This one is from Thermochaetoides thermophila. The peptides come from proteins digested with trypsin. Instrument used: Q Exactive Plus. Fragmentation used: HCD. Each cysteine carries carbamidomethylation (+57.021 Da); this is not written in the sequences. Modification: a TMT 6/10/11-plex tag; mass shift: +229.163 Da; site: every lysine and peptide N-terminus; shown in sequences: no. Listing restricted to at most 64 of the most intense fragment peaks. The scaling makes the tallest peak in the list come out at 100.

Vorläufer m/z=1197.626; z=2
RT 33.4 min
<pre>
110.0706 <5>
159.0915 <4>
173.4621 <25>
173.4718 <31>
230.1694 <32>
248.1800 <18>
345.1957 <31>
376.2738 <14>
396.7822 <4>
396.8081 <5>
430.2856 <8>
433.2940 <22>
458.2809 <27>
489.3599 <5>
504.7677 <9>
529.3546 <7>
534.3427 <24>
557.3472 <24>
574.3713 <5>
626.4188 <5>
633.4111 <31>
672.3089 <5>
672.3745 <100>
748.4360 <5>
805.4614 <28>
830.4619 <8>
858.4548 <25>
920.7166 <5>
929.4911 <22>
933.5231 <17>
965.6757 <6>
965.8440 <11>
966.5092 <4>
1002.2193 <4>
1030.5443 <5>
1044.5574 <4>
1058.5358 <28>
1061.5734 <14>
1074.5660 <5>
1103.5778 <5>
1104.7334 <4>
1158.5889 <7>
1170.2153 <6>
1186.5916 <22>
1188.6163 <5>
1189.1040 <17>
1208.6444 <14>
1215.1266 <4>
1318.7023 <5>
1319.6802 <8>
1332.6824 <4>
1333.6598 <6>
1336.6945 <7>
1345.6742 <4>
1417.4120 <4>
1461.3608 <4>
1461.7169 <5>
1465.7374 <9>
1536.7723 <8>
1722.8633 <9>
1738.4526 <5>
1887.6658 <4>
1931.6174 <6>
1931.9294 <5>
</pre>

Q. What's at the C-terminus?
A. Lysine, i.e. K.

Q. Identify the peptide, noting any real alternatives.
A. {"DLVDWAEQFQQGDVTGK": 0.90}

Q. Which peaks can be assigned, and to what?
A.
immonium W 159.0915
tag ion 230.1694
b1 345.1957
y1 376.2738
a2 430.2856
y2 433.2940
b2 458.2809
a3 529.3546
y3 534.3427
b3 557.3472
y4 633.4111
b4 672.3745
y5 748.4360
y6 805.4614
a5 830.4619
b5 858.4548
b6 929.4911
y7 933.5231
a7 1030.5443
y8-NH3 1044.5574
b7 1058.5358
y8 1061.5734
a8 1158.5889
b8 1186.5916
prec-H2O²⁺ 1188.6163
prec-NH3²⁺ 1189.1040
y9 1208.6444
y10-H2O 1318.7023
y10-NH3 1319.6802
b9 1333.6598
y10 1336.6945
b10 1461.7169
y11 1465.7374
y12 1536.7723
y13 1722.8633

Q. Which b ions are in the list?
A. b1, b2, b3, b4, b5, b6, b7, b8, b9 and b10.

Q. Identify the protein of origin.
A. Small ribosomal subunit protein uS5m (CTHT_0005690, G0RY75, Chaetomium thermophilum), residues 182 to 198.

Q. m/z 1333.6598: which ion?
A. At m/z 1333.6598 the ion is b9, which denotes the first 9 residues (DLVDWAEQF), charge 1+.

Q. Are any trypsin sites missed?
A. None present.